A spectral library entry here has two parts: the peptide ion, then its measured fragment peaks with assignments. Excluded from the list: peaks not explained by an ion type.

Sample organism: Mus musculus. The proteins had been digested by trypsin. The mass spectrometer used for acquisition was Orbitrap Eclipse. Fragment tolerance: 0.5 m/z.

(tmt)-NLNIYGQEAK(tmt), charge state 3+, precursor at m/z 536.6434
376.3 : 44 (y1), 377.3 : 4 (y1 isotope), 447.3 : 64 (y2), 448.3 : 13 (y2 isotope), 457.4 : 21 (b2), 458.3 : 4 (b2 isotope),
462.8 : 3 (y6++), 543.4 : 7 (a3), 571.4 : 100 (b3), 572.2 : 19 (b3 isotope), 576.3 : 34 (y3), 577.3 : 7 (y3 isotope),
656.4 : 25 (a4), 667.4 : 3 (b4-NH3), 684.5 : 83 (b4), 685.6 : 20 (b4 isotope), 704.4 : 7 (y4), 743.4 : 3 (y5-H2O),
744.4 : 10 (y5-NH3), 745.3 : 3 (y5-NH3 isotope), 761.4 : 31 (y5), 762.3 : 13 (y5 isotope), 847.5 : 16 (b5), 848.5 : 4 (b5 isotope),
904.5 : 9 (b6), 924.6 : 6 (y6), 925.5 : 2 (y6 isotope)
ID confidence: 99%

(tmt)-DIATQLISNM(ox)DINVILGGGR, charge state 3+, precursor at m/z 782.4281
230.2 : 51 (y5++), 345.2 : 14 (b1), 346.1 : 47 (y4), 458.2 : 20 (b2), 459.3 : 48 (y5), 529.4 : 50 (b3),
572.3 : 40 (y6), 573.2 : 13 (y6 isotope), 612.4 : 25 (b4-H2O), 630.4 : 50 (b4), 671.4 : 15 (y7), 740.5 : 19 (b5-H2O),
758.4 : 100 (b5), 785.4 : 36 (y8), 843.5 : 15 (a6), 871.5 : 87 (b6), 872.6 : 17 (b6 isotope), 898.5 : 34 (y9),
984.5 : 42 (b7), 985.6 : 14 (b7 isotope), 1013.5 : 32 (y10), 1160.5 : 11 (y11), 1361.6 : 14 (y13)
ID confidence: 99%